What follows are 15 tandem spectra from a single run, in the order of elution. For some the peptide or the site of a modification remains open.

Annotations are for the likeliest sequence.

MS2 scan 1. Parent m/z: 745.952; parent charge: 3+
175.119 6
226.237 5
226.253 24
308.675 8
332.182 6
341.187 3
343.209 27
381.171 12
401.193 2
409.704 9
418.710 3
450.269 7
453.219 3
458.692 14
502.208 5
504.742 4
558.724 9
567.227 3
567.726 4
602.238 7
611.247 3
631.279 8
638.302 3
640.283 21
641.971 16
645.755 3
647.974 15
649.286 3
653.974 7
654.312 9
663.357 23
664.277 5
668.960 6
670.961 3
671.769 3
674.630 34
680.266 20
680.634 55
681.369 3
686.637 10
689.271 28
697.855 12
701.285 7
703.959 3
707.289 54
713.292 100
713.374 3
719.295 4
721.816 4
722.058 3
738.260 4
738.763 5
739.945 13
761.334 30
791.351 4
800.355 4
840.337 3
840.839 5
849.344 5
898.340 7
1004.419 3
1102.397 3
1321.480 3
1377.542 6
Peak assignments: [(175.12, "y1"), (343.21, "y3"), (567.23, "y5"), (664.28, "y6"), (761.33, "y7"), (381.17, "y7^2"), (1102.40, "y10"), (450.27, "b3"), (458.69, "b7^2"), (502.21, "b8^2"), (567.73, "b9^2"), (611.25, "b10^2"), (738.26, "b12^2"), (663.36, "y7-H3PO4"), (332.18, "y7-H3PO4^2"), (1004.42, "y10-H3PO4"), (308.68, "b5-H3PO4^2"), (409.70, "b7-H3PO4^2"), (453.22, "b8-H3PO4^2"), (558.72, "b9-H2O^2"), (602.24, "b10-H2O^2"), (645.76, "b11-H2O^2"), (1377.54, "b12-H3PO4"), (689.27, "b12-H3PO4^2"), (898.34, "b16-H3PO4^2"), (713.29, "p-H3PO4^3"), (739.95, "p-H2O^3"), (738.76, "b12^2 isotope")]
Possible peptides:
#1 HRRPS[+79.9663]SDSMSSS[+79.9663]PPGS[+79.9663]PAR (prob. 35%)
#2 HRRPS[+79.9663]SDSMS[+79.9663]SSPPGS[+79.9663]PAR (prob. 35%)
#3 HRRPS[+79.9663]SDSMSS[+79.9663]SPPGS[+79.9663]PAR (prob. 20%)
Precursor neutral mass: 2234.834 Da

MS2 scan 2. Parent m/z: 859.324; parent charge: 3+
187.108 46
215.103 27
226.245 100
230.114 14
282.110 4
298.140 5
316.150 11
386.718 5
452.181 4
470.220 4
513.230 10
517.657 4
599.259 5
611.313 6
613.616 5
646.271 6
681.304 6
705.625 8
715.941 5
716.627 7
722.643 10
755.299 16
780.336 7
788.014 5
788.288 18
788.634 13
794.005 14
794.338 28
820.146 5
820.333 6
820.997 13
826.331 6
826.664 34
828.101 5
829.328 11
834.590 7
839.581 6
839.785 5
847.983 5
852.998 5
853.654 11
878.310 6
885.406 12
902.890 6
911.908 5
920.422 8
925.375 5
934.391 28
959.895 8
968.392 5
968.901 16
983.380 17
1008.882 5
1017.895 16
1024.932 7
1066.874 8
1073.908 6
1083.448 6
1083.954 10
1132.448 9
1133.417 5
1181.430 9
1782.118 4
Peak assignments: [(386.72, "y6^2"), (470.22, "y7^2"), (599.26, "y9^2"), (878.31, "y13^2"), (983.38, "y15^2"), (1066.87, "y16^2"), (1181.43, "y18^2"), (215.10, "b2"), (316.15, "b3"), (681.30, "y11-H3PO4^2"), (829.33, "y13-H3PO4^2"), (934.39, "y15-H3PO4^2"), (1017.90, "y16-H3PO4^2"), (1132.45, "y18-H3PO4^2"), (298.14, "b3-H2O"), (513.23, "b5-H3PO4"), (187.11, "a2"), (826.66, "p-H3PO4^3")]
Possible peptides:
#1 DVTQS[+79.9663]PIS[+79.9663]EDM[+15.9949]EES[+79.9663]PRDKEK (prob. 90%)
PTMs: phosphorylation on S5, phosphorylation on S8, oxidation on M11 and phosphorylation on S14; Precursor neutral mass: 2574.950 Da

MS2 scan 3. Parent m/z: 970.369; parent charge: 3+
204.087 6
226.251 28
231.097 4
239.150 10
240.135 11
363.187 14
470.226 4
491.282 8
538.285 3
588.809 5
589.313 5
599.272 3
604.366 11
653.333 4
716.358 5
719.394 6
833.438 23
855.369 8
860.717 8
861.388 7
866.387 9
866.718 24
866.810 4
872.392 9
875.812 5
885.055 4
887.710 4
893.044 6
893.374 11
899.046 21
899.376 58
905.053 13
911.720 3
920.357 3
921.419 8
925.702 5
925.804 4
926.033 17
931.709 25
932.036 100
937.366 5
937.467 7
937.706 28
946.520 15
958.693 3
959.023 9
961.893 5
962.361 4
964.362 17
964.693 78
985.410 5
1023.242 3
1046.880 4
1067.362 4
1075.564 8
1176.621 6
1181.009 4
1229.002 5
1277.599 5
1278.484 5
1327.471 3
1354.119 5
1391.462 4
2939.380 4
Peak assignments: [(363.19, "y3"), (491.28, "y4"), (604.37, "y5"), (719.39, "y6"), (833.44, "y7"), (946.52, "y8"), (1075.56, "y9"), (538.29, "y9^2"), (1176.62, "y10"), (588.81, "y10^2"), (653.33, "y11^2"), (716.36, "y13-H3PO4^2"), (962.36, "y16-NH3^2"), (239.15, "b2-H2O"), (240.14, "b2-NH3"), (470.23, "b4-NH3"), (599.27, "b5-NH3"), (1067.36, "b9-NH3"), (937.71, "p-H3PO4^3"), (964.36, "p-H2O^3"), (964.69, "p-NH3^3"), (589.31, "y10^2 isotope")]
Possible peptides:
#1 QKTEEES[+79.9663]GDES[+79.9663]GS[+79.9663]ETEINDLKSEK (prob. 85%)
PTMs: phosphorylation on S7, phosphorylation on S11 and phosphorylation on S13; Precursor neutral mass: 2908.085 Da

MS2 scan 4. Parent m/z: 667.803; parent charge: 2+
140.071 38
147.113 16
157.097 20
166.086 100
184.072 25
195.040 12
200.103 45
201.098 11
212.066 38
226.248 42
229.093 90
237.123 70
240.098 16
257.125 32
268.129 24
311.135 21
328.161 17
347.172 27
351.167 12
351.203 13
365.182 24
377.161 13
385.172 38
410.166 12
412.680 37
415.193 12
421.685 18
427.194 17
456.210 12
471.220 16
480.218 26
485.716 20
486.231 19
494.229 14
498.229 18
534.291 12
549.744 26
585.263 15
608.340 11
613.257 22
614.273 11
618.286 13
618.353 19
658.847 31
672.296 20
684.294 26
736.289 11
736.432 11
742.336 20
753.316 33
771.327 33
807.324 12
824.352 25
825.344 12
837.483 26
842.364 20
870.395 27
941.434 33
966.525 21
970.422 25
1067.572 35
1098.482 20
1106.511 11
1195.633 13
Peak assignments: [(166.09, "y1"), (237.12, "y2"), (365.18, "y3"), (1106.51, "y11"), (229.09, "b2"), (427.19, "b4"), (498.23, "b5"), (613.26, "b6"), (684.29, "b7"), (771.33, "b8"), (842.36, "b9"), (970.42, "b10"), (1098.48, "b11"), (347.17, "y3-H2O"), (212.07, "b2-NH3"), (410.17, "b4-NH3"), (480.22, "b5-H2O"), (753.32, "b8-H2O"), (824.35, "b9-H2O"), (825.34, "b9-NH3"), (201.10, "a2"), (585.26, "a6"), (200.10, "internal AQ"), (257.13, "internal QQ"), (328.16, "internal AQQ"), (385.17, "internal PTAD"), (415.19, "internal SAQQ"), (456.21, "internal PTADA")]
Possible peptides:
#1 NNPTADASAQQAF (prob. 99%)
PTMs: none; Precursor neutral mass: 1333.591 Da

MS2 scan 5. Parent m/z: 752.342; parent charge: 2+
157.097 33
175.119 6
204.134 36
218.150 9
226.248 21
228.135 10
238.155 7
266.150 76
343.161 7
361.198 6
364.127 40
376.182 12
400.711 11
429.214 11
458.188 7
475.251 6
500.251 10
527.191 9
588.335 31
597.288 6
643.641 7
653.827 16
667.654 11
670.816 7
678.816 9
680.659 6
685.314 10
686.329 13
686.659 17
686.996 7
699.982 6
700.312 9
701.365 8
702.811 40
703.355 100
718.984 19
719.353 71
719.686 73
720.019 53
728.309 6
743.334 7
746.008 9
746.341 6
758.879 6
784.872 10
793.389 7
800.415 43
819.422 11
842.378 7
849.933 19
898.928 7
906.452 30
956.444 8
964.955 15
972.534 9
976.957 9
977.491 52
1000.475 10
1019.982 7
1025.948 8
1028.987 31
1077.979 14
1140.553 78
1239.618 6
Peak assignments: [(218.15, "y2"), (819.42, "y8"), (906.45, "y9"), (977.49, "y10"), (1140.55, "y11"), (1239.62, "y12"), (364.13, "b3"), (527.19, "b4"), (266.15, "b3-H3PO4"), (429.21, "b4-H3PO4"), (500.25, "b5-H3PO4"), (703.36, "p-H3PO4^2"), (743.33, "p-H2O^2")]
Possible peptides:
#1 S[+79.9663]PVYASSSNALEAK (prob. 85%)
PTMs: phosphorylation on S1; Precursor neutral mass: 1502.669 Da

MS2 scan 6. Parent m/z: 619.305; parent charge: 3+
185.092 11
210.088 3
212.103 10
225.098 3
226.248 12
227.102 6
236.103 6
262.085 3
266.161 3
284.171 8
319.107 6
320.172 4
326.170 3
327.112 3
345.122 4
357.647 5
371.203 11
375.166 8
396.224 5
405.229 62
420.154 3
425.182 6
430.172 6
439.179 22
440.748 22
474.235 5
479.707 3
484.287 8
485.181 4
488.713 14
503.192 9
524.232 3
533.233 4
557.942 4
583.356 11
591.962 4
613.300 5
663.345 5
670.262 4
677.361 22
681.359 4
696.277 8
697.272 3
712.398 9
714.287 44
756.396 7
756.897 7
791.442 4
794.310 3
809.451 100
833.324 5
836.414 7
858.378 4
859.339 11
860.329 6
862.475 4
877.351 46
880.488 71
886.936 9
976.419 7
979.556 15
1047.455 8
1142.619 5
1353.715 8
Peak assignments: [(284.17, "y2"), (371.20, "y3"), (484.29, "y4"), (583.36, "y5"), (712.40, "y6"), (809.45, "y7"), (405.23, "y7^2"), (880.49, "y8"), (440.75, "y8^2"), (979.56, "y9"), (1142.62, "y10"), (1353.72, "y12"), (677.36, "y12^2"), (756.40, "y14^2"), (836.41, "y15^2"), (557.94, "y15^3"), (886.94, "y16^2"), (185.09, "b2"), (345.12, "b3"), (503.19, "b5"), (714.29, "b7"), (877.35, "b8"), (976.42, "b9"), (1047.46, "b10"), (266.16, "y2-H2O"), (791.44, "y7-H2O"), (396.22, "y7-H2O^2"), (862.48, "y8-H2O"), (327.11, "b3-H2O"), (485.18, "b5-H2O"), (696.28, "b7-H2O"), (859.34, "b8-H2O"), (860.33, "b8-NH3"), (613.30, "p-H2O^3"), (212.10, "internal PN"), (225.10, "internal SH"), (227.10, "internal PE"), (262.09, "internal TC[+57.0215]"), (319.11, "internal TC[+57.0215]G"), (326.17, "internal PEV"), (375.17, "internal PNY"), (420.15, "internal TC[+57.0215]GT"), (474.24, "internal PNYV"), (663.35, "internal PEVLSH"), (756.90, "y14^2 isotope")]
Possible peptides:
#1 T[-18.0106]TC[+57.0215]GTPNYVAPEVLSHK (prob. 80%)
#2 TT[-18.0106]C[+57.0215]GTPNYVAPEVLSHK (prob. 10%)
From protein: CBL-interacting serine/threonine-protein kinase 8 (CIPK8, Q9STV4); Protein's organism: Arabidopsis thaliana; Precursor neutral mass: 1854.893 Da

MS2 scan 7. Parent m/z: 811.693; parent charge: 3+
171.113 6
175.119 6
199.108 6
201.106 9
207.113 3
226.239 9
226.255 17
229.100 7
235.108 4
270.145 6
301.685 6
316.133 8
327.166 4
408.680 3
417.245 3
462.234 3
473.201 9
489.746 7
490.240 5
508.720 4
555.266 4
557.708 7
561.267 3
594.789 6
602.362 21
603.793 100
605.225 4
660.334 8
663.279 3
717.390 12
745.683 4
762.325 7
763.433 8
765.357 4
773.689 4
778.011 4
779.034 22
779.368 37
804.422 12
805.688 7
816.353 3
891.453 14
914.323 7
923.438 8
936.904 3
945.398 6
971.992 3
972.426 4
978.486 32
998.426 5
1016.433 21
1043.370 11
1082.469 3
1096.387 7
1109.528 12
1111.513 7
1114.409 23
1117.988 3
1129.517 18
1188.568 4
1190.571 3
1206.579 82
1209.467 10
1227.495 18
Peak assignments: [(175.12, "y1"), (417.25, "y3"), (602.36, "y5"), (301.69, "y5^2"), (717.39, "y6"), (804.42, "y7"), (891.45, "y8"), (978.49, "y9"), (489.75, "y9^2"), (1109.53, "y10"), (555.27, "y10^2"), (1206.58, "y11"), (603.79, "y11^2"), (660.33, "y12^2"), (936.90, "y17^2"), (972.43, "y18^2"), (1082.47, "y20^2"), (1117.99, "y21^2"), (778.01, "y22^3"), (199.11, "b2"), (270.15, "b3"), (327.17, "b4"), (561.27, "b6"), (914.32, "b9"), (1043.37, "b10"), (1114.41, "b11"), (1227.50, "b12"), (1188.57, "y11-H2O"), (594.79, "y11-H2O^2"), (923.44, "y18-H3PO4^2"), (816.35, "b9-H3PO4"), (945.40, "b10-H3PO4"), (1016.43, "b11-H3PO4"), (1129.52, "b12-H3PO4"), (171.11, "a2"), (779.03, "p-H3PO4^3"), (805.69, "p-H2O^3"), (201.11, "internal PM-CO"), (207.11, "internal YA-CO"), (229.10, "internal PM"), (235.11, "internal YA"), (316.13, "internal PMS"), (605.23, "internal PMSSSN[+0.9840]"), (779.37, "p-H3PO4^3 isotope")]
Possible peptides:
#1 TPAGYAS[+79.9663]ADEALPMSSSN[+0.9840]GKIER (prob. 90%)
PTMs: phosphorylation on S7 and deamidation on N18; Precursor neutral mass: 2432.057 Da

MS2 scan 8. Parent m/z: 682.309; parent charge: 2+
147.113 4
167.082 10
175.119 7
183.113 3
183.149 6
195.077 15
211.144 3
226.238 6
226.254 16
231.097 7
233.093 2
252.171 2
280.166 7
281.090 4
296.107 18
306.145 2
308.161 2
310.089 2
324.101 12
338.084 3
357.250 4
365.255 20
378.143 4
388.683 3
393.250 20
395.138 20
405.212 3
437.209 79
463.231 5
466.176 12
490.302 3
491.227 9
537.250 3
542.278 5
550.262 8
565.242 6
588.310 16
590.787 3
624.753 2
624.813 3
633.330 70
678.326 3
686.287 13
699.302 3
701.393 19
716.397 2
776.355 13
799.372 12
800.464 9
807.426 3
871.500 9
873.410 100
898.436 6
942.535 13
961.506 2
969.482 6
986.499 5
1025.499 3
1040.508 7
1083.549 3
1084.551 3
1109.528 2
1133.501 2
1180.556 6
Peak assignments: [(175.12, "y1"), (686.29, "y6"), (799.37, "y7"), (898.44, "y8"), (969.48, "y9"), (1040.51, "y10"), (324.10, "b2"), (395.14, "b3"), (466.18, "b4"), (565.24, "b5"), (678.33, "b6"), (588.31, "y6-H3PO4"), (701.39, "y7-H3PO4"), (800.46, "y8-H3PO4"), (871.50, "y9-H3PO4"), (942.54, "y10-H3PO4"), (296.11, "a2"), (537.25, "a5"), (306.15, "internal YAA"), (405.21, "internal YAAV")]
Possible peptides:
#1 C[+57.0215]YAAVLGSSLS[+79.9663]R (prob. 45%)
#2 C[+57.0215]YAAVLGSS[+79.9663]LSR (prob. 35%)
#3 C[+57.0215]YAAVLGS[+79.9663]SLSR (prob. 20%)
From protein: Pumilio homolog 3 (APUM3, Q9ZW02); Protein's organism: Arabidopsis thaliana; Precursor neutral mass: 1362.603 Da

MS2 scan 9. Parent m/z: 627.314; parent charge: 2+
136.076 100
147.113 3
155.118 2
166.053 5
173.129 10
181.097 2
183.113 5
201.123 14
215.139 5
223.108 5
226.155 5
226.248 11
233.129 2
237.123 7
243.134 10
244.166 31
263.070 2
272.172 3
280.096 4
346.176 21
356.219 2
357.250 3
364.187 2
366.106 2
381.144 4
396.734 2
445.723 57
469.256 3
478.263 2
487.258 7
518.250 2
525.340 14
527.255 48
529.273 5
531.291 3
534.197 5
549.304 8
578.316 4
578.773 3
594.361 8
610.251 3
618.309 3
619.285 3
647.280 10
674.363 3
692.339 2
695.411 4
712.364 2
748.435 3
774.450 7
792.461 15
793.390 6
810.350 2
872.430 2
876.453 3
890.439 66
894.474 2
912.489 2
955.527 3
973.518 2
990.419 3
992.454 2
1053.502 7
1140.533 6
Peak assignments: [(147.11, "y1"), (244.17, "y2"), (357.25, "y3"), (525.34, "y5"), (692.34, "y6"), (793.39, "y7"), (890.44, "y8"), (445.72, "y8^2"), (1053.50, "y9"), (527.26, "y9^2"), (1140.53, "y10"), (201.12, "b2"), (364.19, "b3"), (226.16, "y2-H2O"), (594.36, "y6-H3PO4"), (695.41, "y7-H3PO4"), (792.46, "y8-H3PO4"), (872.43, "y8-H2O"), (396.73, "y8-H3PO4^2"), (955.53, "y9-H3PO4"), (478.26, "y9-H3PO4^2"), (518.25, "y9-H2O^2"), (183.11, "b2-H2O"), (346.18, "b3-H2O"), (912.49, "b9-H3PO4"), (992.45, "b9-H2O"), (173.13, "a2"), (618.31, "p-H2O^2"), (366.11, "internal PTS[+79.9663]"), (534.20, "internal PTS[+79.9663]PA"), (647.28, "internal PTS[+79.9663]PAL"), (136.08, "imm Y")]
Possible peptides:
#1 LSYPTS[+79.9663]PALPK (prob. 99%)
PTMs: phosphorylation on S6; Precursor neutral mass: 1252.613 Da

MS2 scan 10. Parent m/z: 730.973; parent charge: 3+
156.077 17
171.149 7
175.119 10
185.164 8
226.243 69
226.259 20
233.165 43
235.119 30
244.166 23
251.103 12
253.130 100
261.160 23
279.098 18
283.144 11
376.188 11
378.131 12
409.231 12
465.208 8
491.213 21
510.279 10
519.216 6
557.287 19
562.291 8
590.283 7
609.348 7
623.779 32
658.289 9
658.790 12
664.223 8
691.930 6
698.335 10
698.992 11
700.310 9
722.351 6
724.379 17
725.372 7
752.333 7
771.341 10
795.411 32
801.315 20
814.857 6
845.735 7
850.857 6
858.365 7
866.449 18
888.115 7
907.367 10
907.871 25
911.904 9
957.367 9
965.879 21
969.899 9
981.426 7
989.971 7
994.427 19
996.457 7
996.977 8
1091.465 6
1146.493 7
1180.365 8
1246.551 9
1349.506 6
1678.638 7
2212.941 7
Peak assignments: [(156.08, "y1"), (253.13, "y2"), (465.21, "y4"), (1246.55, "y11"), (623.78, "y11^2"), (801.32, "y14^2"), (850.86, "y15^2"), (965.88, "y17^2"), (261.16, "b2"), (376.19, "b3"), (491.21, "b4"), (590.28, "b5"), (969.90, "b17^2"), (235.12, "y2-H2O"), (658.29, "y12-H3PO4^2"), (752.33, "y14-H3PO4^2"), (814.86, "b15-H3PO4^2"), (233.17, "a2"), (562.29, "a5"), (378.13, "internal FDD"), (658.79, "y12-H3PO4^2 isotope")]
Possible peptides:
#1 LFDDVSTS[+79.9663]PPASYHEPDPH (prob. 95%)
PTMs: phosphorylation on S8; Precursor neutral mass: 2189.897 Da

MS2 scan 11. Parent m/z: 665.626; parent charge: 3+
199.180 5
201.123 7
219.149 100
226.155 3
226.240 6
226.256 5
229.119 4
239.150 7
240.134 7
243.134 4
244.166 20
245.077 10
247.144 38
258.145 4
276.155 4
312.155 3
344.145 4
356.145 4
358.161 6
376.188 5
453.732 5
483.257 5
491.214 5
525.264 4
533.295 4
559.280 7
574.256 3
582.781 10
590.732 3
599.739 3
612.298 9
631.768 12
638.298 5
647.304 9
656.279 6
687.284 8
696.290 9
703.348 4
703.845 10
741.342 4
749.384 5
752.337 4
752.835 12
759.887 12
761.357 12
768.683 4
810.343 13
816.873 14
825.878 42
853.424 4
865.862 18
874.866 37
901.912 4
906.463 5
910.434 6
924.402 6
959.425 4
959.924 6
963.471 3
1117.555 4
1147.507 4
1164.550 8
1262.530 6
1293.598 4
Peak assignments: [(276.16, "y2"), (533.30, "y5"), (1147.51, "y10"), (574.26, "y10^2"), (1262.53, "y11"), (631.77, "y11^2"), (696.29, "y12^2"), (752.84, "y13^2"), (810.34, "y14^2"), (874.87, "y15^2"), (924.40, "y16^2"), (247.14, "b2"), (376.19, "b3"), (491.21, "b4"), (258.15, "y2-H2O"), (749.38, "y7-H3PO4"), (525.26, "y10-H3PO4^2"), (1164.55, "y11-H3PO4"), (582.78, "y11-H3PO4^2"), (1293.60, "y12-H3PO4"), (647.30, "y12-H3PO4^2"), (687.28, "y12-H2O^2"), (703.85, "y13-H3PO4^2"), (761.36, "y14-H3PO4^2"), (825.88, "y15-H3PO4^2"), (865.86, "y15-H2O^2"), (219.15, "a2"), (201.12, "internal SL"), (229.12, "internal VE"), (243.13, "internal IE"), (245.08, "internal ED"), (344.15, "internal VED"), (358.16, "internal EDI")]
Possible peptides:
#1 FVEDIEN[+0.9840]GDKFS[+79.9663]GSLEK (prob. 90%)
PTMs: deamidation on N7 and phosphorylation on S12; From protein: Probable receptor-like protein kinase At3g17420 (At3g17420, Q9LRP3); Protein's organism: Arabidopsis thaliana; Precursor neutral mass: 1993.856 Da

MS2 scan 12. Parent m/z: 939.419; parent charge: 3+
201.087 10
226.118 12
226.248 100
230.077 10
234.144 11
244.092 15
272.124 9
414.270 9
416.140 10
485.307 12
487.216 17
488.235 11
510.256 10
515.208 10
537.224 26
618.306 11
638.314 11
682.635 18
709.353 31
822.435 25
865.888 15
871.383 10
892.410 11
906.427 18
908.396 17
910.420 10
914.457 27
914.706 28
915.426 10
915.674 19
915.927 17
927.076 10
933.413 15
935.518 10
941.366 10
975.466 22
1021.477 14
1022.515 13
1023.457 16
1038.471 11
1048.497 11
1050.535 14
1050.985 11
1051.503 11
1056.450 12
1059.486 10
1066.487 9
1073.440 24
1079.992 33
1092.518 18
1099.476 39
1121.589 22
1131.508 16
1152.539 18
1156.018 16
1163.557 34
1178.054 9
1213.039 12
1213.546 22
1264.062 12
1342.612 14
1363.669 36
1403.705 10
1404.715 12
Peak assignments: [(234.14, "y2"), (510.26, "y4"), (638.31, "y5"), (709.35, "y6"), (822.44, "y7"), (935.52, "y8"), (1050.54, "y9"), (1121.59, "y10"), (1403.71, "y13"), (1099.48, "y20^2"), (1156.02, "y21^2"), (1213.04, "y22^2"), (618.31, "b6"), (906.43, "b9"), (272.12, "b3-H2O"), (487.22, "b5-H2O"), (933.41, "p-NH3^3"), (1213.55, "y22^2 isotope"), (1404.72, "y13 isotope")]
Possible peptides:
#1 TSTTNLSSNSDHS[+79.9663]PNAADIIAQEFSK selected as M+1 (prob. 50%)
#2 TSTTNLSS[+79.9663]NSDHSPNAADIIAQEFSK selected as M+1 (prob. 20%)
#3 TSTTNLS[+79.9663]SNSDHSPNAADIIAQEFSK selected as M+1 (prob. 15%)
#4 TSTTNLSSNS[+79.9663]DHSPNAADIIAQEFSK selected as M+1 (prob. 10%)
Precursor neutral mass: 2815.235 Da (M+1 peak)

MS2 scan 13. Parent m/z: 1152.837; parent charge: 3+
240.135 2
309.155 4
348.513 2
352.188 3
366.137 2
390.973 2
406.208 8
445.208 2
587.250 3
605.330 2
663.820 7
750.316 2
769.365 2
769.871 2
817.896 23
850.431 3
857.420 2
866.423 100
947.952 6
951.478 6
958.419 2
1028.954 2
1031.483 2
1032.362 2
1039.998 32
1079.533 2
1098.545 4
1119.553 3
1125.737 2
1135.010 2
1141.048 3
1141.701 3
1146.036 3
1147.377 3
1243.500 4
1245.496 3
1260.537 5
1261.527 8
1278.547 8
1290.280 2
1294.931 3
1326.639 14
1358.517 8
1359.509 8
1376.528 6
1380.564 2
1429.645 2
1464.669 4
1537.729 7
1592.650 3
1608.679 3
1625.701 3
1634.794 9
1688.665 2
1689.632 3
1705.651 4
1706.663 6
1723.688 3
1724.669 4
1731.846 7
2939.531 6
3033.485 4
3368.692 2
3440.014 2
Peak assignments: [(605.33, "y7"), (850.43, "y10"), (951.48, "y11"), (1098.55, "y12"), (1326.64, "y14"), (663.82, "y14^2"), (1537.73, "y16"), (769.37, "y16^2"), (1634.79, "y17"), (817.90, "y17^2"), (1731.85, "y18"), (866.42, "y18^2"), (947.95, "y19^2"), (1040.00, "y21^2"), (1376.53, "b12"), (1723.69, "b15"), (857.42, "y18-H2O^2"), (1031.48, "y21-NH3^2"), (587.25, "b6-H3PO4"), (750.32, "b7-H3PO4"), (1278.55, "b12-H3PO4"), (1358.52, "b12-H2O"), (1359.51, "b12-NH3"), (1625.70, "b15-H3PO4"), (1705.65, "b15-H2O"), (1706.66, "b15-NH3"), (309.16, "internal PPN"), (406.21, "internal PPPN"), (445.21, "internal PSYP"), (769.87, "y16^2 isotope")]
Possible peptides:
#1 S[+79.9663]MSGELYNNNSVPSYPPPNPMFTGSTSGASGVK selected as M+2 (prob. 75%)
#2 SMS[+79.9663]GELYNNNSVPSYPPPNPMFTGSTSGASGVK selected as M+2 (prob. 10%)
Precursor neutral mass: 3455.489 Da (M+2 peak)

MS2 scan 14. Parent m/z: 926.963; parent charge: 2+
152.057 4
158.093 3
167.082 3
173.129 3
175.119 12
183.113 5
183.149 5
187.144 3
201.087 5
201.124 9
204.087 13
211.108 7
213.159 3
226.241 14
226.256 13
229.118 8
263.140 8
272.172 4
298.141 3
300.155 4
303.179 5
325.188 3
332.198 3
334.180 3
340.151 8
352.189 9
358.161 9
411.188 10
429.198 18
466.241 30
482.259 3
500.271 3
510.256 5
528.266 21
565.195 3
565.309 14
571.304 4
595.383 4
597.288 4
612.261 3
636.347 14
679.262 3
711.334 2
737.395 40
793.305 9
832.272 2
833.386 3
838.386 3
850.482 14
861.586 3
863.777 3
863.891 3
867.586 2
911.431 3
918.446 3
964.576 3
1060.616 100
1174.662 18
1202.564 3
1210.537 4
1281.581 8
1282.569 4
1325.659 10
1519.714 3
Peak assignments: [(175.12, "y1"), (303.18, "y2"), (466.24, "y3"), (565.31, "y4"), (636.35, "y5"), (737.40, "y6"), (850.48, "y7"), (1060.62, "y9"), (1174.66, "y10"), (1325.66, "y11"), (229.12, "b2"), (358.16, "b3"), (429.20, "b4"), (528.27, "b5"), (679.26, "b6"), (793.31, "b7"), (158.09, "y1-NH3"), (211.11, "b2-H2O"), (340.15, "b3-H2O"), (411.19, "b4-H2O"), (510.26, "b5-H2O"), (201.12, "a2"), (500.27, "a5"), (918.45, "p-NH3^2"), (201.09, "internal EA"), (263.14, "internal VY"), (300.16, "internal VEA"), (325.19, "internal NPI"), (595.38, "internal PIITAV")]
Possible peptides:
#1 EVEAVC[+47.9847]NPIITAVYQR (prob. 90%)
PTMs: trioxidation on C6; Precursor neutral mass: 1851.911 Da

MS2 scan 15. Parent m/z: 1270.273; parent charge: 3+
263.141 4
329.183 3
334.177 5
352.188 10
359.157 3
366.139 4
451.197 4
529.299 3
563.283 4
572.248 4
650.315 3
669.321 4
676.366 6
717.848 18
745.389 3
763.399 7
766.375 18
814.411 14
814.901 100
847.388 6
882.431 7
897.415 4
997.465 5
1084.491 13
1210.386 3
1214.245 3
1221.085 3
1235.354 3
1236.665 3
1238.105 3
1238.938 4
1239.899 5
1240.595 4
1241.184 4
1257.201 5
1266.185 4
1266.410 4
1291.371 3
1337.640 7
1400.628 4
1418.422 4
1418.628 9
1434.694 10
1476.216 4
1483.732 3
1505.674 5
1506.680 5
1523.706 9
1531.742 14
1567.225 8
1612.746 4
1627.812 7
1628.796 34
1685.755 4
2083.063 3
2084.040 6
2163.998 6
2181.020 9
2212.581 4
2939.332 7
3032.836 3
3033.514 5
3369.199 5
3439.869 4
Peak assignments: [(334.18, "y5^2"), (882.43, "y8"), (997.47, "y9"), (1084.49, "y10"), (1337.64, "y13"), (669.32, "y13^2"), (1434.69, "y14"), (717.85, "y14^2"), (1531.74, "y15"), (766.38, "y15^2"), (1628.80, "y16"), (814.90, "y16^2"), (1523.71, "y28^2"), (1567.23, "y29^2"), (563.28, "b5"), (676.37, "b6"), (763.40, "b7"), (2181.02, "b19"), (650.32, "y5-NH3"), (745.39, "b7-H2O"), (1236.67, "b12-H2O"), (2164.00, "b19-NH3"), (329.18, "internal SQL"), (359.16, "internal TQE")]
Possible peptides:
#1 FSSQLISPPSPLPLDY[+79.9663]TQEPPPPGVSN[+0.9840]GASLEYSR (prob. 90%)
PTMs: phosphorylation on Y16 and deamidation on N27; Precursor neutral mass: 3807.797 Da

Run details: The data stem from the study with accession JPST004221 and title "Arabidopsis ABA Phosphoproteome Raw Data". The specimen is from Arabidopsis thaliana. Peptides were generated by digestion with trypsin. Spectra were acquired by HCD fragmentation; the instrument was Q Exactive.